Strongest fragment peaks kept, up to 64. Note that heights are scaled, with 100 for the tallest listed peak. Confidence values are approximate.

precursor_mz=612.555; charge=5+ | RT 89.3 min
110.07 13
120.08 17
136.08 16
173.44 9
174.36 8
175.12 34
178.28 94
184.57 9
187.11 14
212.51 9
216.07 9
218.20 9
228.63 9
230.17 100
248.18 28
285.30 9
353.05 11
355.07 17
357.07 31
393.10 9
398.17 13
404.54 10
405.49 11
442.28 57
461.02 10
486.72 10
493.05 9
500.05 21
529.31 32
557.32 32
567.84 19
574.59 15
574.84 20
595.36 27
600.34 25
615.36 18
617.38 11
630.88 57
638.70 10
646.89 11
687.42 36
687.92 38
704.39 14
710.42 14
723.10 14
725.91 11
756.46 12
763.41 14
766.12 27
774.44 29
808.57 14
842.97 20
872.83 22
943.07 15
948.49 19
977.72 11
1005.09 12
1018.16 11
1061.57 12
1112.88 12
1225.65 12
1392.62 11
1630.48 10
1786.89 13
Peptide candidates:
1) [TMT6plex]-NVNFQK[TMT6plex]AIHEK[TMT6plex]LGQYASPVAR isolated at M+1, probability 85%
Modifications: a TMT 6/10/11-plex tag on the N-terminus, a TMT 6/10/11-plex tag on K6 and a TMT 6/10/11-plex tag on K11 | Elemental formula: C130[13C]12H228N35[15N]3O36 | Calculated monoisotopic mass: 3056.7492 Da | Explained intensity: 49% | Observed mass: 3057.739 Da (M+1 peak)
Assignments:
110.07 13 Imm-H
120.08 17 Imm-F
136.08 16 Imm-Y
173.44 9 ?
174.36 8 ?
175.12 34 y1
178.28 94 ?
184.57 9 ?
187.11 14 ?
212.51 9 ?
216.07 9 ?
218.20 9 ?
228.63 9 ?
230.17 100 whole tag
248.18 28 ?
285.30 9 ?
353.05 11 ?
355.07 17 ?
357.07 31 ?
393.10 9 ?
398.17 13 ?
404.54 10 ?
405.49 11 ?
442.28 57 y4
461.02 10 ?
486.72 10 ?
493.05 9 ?
500.05 21 ?
529.31 32 y5
557.32 32 b3
567.84 19 ?
574.59 15 ?
574.84 20 ?
595.36 27 b6(2+)
600.34 25 y6
615.36 18 ?
617.38 11 ?
630.88 57 b7(2+)
638.70 10 ?
646.89 11 ?
687.42 36 b8(2+)
687.92 38 b8(2+) iso1
704.39 14 b4
710.42 14 ?
723.10 14 b13(3+)
725.91 11 ?
756.46 12 ?
763.41 14 y7
766.12 27 ?
774.44 29 y12(2+)
808.57 14 ?
842.97 20 y13(2+)
872.83 22 b17(3+)
943.07 15 ?
948.49 19 y9
977.72 11 ?
1005.09 12 ?
1018.16 11 ?
1061.57 12 y10
1112.88 12 ?
1225.65 12 ?
1392.62 11 ?
1630.48 10 ?
1786.89 13 ?

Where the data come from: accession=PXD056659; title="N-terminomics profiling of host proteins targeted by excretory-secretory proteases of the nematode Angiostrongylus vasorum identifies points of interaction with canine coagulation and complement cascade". The study covers Canis lupus familiaris and Angiostrongylus vasorum. Proteins were cut into peptides with trypsin. Instrument: Orbitrap Fusion Lumos (fragmentation by HCD).